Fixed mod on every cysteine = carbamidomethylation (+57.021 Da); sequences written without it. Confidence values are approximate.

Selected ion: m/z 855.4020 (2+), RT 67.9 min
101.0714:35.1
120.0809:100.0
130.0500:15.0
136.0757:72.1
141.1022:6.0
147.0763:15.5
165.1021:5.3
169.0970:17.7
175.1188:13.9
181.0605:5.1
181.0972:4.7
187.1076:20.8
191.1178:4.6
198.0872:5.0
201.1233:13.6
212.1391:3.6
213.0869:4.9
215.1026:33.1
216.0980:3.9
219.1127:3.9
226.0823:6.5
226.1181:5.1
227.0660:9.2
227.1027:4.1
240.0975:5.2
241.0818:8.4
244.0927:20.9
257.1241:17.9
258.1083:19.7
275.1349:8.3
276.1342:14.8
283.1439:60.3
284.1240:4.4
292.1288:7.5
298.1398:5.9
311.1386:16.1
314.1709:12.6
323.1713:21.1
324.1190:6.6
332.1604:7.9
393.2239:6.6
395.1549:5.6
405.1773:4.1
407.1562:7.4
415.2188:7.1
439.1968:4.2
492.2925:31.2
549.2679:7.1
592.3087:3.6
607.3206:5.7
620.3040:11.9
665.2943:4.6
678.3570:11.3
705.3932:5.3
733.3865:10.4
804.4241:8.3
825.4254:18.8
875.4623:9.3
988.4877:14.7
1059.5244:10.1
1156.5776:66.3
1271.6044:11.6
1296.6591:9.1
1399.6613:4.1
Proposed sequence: FYQDPAYFADVFAR, probability 0.99
Formula: C83H108N18O22
Theoretical neutral mass: 1708.7886 Da
Mass error: +0.5 ppm
Backbone bonds with an ion: 11 of 13
From protein: Catalase-peroxidase (katG, Q31MN3)
Residues whose order the peaks leave open: F1-Y2, F12-A13
Fragment assignments: Q immonium 101.0714, F immonium 120.0809, Y immonium 136.0757, int PA-CO 141.1022, int PA 169.0970, y1+ 175.1188, int DV-CO 187.1076, int FA-CO 191.1178, int DP 213.0869, int DV 215.1026, int QD-CO 216.0980, int FA 219.1127, int QD 244.0927, a2+ 283.1439, int DPA 284.1240, int YQ 292.1288, b2+ 311.1386, int PAY 332.1604, y3+ 393.2239, int YQD 407.1562, b3+ 439.1968, y4+ 492.2925, y5+ 607.3206, int PAYFAD 665.2943, y6+ 678.3570, y7+ 825.4254, y8+ 988.4877, y9+ 1059.5244, y10+ 1156.5776, y11+ 1271.6044, y12+ 1399.6613

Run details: Sample origin: Synechococcus elongatus PCC 7942 = FACHB-805. The study examines how thylakoid membranes and photosynthetic complexes are formed in the cyanobacterium Synechococcus elongatus PCC 7942. Thylakoid biogenesis was modulated by light: cultures were grown 14 days under growth light or high light, then the high-light culture was moved to low light for 5 days. Thylakoid membrane proteomes were compared across these stages by label-free quantification. The peptides come from proteins digested with trypsin. Which instrument? Q Exactive.